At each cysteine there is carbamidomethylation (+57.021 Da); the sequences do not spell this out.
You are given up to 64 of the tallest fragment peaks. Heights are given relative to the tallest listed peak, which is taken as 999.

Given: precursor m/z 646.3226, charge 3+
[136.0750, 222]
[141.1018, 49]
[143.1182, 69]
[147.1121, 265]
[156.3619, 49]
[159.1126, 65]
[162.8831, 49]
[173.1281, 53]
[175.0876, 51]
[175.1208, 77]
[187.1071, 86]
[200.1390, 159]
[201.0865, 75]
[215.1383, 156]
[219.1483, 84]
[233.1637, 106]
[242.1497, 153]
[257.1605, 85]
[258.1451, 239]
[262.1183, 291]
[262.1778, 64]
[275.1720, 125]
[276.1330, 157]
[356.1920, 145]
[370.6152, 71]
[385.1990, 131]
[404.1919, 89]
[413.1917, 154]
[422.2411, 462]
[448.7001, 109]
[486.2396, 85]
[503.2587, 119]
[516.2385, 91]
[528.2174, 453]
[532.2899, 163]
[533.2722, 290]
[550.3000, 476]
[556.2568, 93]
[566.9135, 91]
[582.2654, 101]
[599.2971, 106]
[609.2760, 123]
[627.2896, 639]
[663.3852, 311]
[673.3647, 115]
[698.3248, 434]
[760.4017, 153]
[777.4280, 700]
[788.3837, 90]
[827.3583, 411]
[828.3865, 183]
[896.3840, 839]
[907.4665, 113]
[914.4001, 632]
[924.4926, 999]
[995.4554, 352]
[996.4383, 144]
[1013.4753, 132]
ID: AGFHDVAESVFNIQFQK (prob. 99%)
PTMs: none
Molecular formula: C89H129N23O26
Mass error: -1.0 ppm
Bonds covered: 14 of 16
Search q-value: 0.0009
Protein match: Dehydratase large subunit (HMP0721_1963, E6MIX8)
Fragment ions:
- 147.1121: y(1) +K
- 275.1720: y(2) +Q
- 422.2411: y(3) +F
- 550.3000: y(4) +Q
- 663.3852: y(5) +I
- 777.4280: y(6) +N
- 924.4926: y(7) +F
- 276.1330: b(3) +AGF
- 413.1917: b(4) +H
- 528.2174: b(5) +D
- 627.2896: b(6) +V
- 698.3248: b(7) +A
- 827.3583: b(8) +E
- 914.4001: b(9) +S
- 1013.4753: b(10) +V
- 257.1605: y(2)-H2O
- 258.1451: y(2)-NH3
- 532.2899: y(4)-H2O
- 533.2722: y(4)-NH3
- 760.4017: y(6)-NH3
- 907.4665: y(7)-NH3
- 609.2760: b(6)-H2O
- 896.3840: b(9)-H2O
- 448.7001: b(9)-H2O 2+
- 995.4554: b(10)-H2O
- 385.1990: a(4)
- 599.2971: a(6)
- 159.1126: internal-SV-CO
- 187.1071: internal-SV
- 201.0865: internal-AE
- 242.1497: internal-IQ
- 262.1183: internal-FN
- 356.1920: internal-NIQ
- 404.1919: internal-QFQ
- 503.2587: internal-FNIQ

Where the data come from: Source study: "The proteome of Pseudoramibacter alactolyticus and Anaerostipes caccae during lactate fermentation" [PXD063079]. The study's record names Anaerostipes caccae and Pseudoramibacter alactolyticus. Proteomics of the chain-elongating bacteria Pseudoramibacter alactolyticus and Anaerostipes caccae grown on lactate with added acetate. For P. alactolyticus, the effect of leaving out acetate on the soluble proteome was also tested by comparing cultures grown on lactate with and without acetate. Conditions of this sample: material: cells; time: mid-exponential phase. Enzymatic digestion was performed using trypsin. Instrument: Q Exactive, HCD.